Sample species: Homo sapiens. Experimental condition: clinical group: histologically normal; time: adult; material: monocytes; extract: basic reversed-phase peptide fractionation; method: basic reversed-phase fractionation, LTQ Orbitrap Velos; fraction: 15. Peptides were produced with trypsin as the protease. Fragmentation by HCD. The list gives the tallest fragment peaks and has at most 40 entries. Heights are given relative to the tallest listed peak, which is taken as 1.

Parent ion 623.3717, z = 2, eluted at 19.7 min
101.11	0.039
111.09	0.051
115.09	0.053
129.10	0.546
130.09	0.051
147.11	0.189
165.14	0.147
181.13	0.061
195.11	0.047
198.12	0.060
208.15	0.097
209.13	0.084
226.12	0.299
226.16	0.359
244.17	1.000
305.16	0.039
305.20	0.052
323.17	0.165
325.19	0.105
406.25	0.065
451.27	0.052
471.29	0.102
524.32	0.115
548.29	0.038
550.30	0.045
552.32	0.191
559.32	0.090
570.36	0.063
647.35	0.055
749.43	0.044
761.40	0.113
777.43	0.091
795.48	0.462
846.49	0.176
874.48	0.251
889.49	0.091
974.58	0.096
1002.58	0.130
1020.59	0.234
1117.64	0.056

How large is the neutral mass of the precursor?
The expression (m/z − 1.00728) × 2 evaluates to 1244.729 Da.

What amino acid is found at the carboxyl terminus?
Lysine (K).

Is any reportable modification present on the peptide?
No.

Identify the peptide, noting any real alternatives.
KPPQPQVGGLPK
Match confidence: confident

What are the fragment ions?
a1 at 101.11, y1-H2O at 129.10, y1-NH3 at 130.09, y1 at 147.11, int. PP at 195.11, int. PQ-CO at 198.12, b2-H2O at 208.15, b2-NH3 at 209.13, int. PQ at 226.12, b2 at 226.16, y2 at 244.17, b3-H2O at 305.20, int. PPQ at 323.17, int. PQV at 325.19, b4 at 451.27, y5 at 471.29, int. PPQPQ at 548.29, int. PQPQV at 550.30, int. PQVGGL at 552.32, y11^2 at 559.32, y6 at 570.36, int. PPQPQV at 647.35, y8 at 795.48, b9 at 889.49, a10 at 974.58, b10 at 1002.58, y10 at 1020.59, y11 at 1117.64

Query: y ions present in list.
y1, y2, y5, y6, y8, y10 and y11.

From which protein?
PML-RARA-regulated adapter molecule 1 (PRAM1, Q96QH2), residues 227 to 238.

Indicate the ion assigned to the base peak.
The ion observed at m/z 244.17 is y2. It represents the last 2 residues (PK), charge 1+.

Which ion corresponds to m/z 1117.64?
The peak at m/z 1117.64 is y11: the last 11 residues (PPQPQVGGLPK), charge 1+.